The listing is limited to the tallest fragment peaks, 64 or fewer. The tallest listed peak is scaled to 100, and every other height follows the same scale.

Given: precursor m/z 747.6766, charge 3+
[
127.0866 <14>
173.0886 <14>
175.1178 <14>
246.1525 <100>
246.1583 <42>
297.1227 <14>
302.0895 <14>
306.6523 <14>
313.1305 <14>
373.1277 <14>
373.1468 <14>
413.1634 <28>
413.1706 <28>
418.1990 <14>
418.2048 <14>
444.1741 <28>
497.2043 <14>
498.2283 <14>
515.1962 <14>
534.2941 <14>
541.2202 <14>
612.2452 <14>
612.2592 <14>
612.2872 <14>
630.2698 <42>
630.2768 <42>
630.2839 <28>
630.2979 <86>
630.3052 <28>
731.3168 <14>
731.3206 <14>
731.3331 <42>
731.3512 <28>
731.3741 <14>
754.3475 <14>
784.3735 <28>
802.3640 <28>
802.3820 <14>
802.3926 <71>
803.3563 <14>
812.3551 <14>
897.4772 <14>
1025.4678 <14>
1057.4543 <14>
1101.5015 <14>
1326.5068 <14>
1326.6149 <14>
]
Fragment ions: 173.09 a2; 175.12 y1; 246.16 y2; 413.17 int PEAD; 418.20 y4; 498.23 b5; 630.28 y6; 731.33 y7; 784.37 y8-H2O; 802.36 y8; 812.36 b9; 1025.47 b12; 1101.50 y11
Proposed peptide: AEPEADGAAAAADDALATPDGDAR, 90%
Chemical formula: C90H141N27O40; Calculated monoisotopic mass: 2239.9829 Da; Error: +11.2 ppm; Cleavages seen: 10 of 23

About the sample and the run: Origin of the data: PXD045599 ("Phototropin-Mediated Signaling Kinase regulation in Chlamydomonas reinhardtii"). The sample under study is from Chlamydomonas reinhardtii. Proteins were digested with trypsin. The mass spectrometer was TripleTOF 5600.